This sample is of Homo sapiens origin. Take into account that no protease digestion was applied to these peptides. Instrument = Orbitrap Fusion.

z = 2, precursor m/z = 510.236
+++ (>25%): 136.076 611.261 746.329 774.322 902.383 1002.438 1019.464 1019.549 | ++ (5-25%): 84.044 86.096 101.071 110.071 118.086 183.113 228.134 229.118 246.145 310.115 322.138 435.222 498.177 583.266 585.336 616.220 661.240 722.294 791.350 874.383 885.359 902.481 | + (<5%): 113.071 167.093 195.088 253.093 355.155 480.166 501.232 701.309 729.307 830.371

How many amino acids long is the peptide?
Peptide length = 9 residues.

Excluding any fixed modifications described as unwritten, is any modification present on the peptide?
No, nothing to report.

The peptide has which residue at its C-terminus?
Valine, i.e. V.

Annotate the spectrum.
84.044 -> immonium Q-NH3, 86.096 -> immonium L/I, 101.071 -> immonium Q, 110.071 -> immonium H, 118.086 -> y(1), 136.076 -> immonium Y, 167.093 -> internal-GH-CO, 195.088 -> internal-GH, 228.134 -> y(2)-H2O, 229.118 -> y(2)-NH3, 246.145 -> y(2), 253.093 -> internal-HD, 310.115 -> internal-GHD, 480.166 -> b(5)-H2O, 498.177 -> b(5), 501.232 -> precursor-H2O(2+), 583.266 -> a(6), 611.261 -> b(6), 746.329 -> a(7), 774.322 -> b(7), 874.383 -> a(8), 885.359 -> b(8)-NH3, 902.383 -> b(8), 1019.464 -> precursor

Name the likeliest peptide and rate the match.
1) GMGHDIYQV, high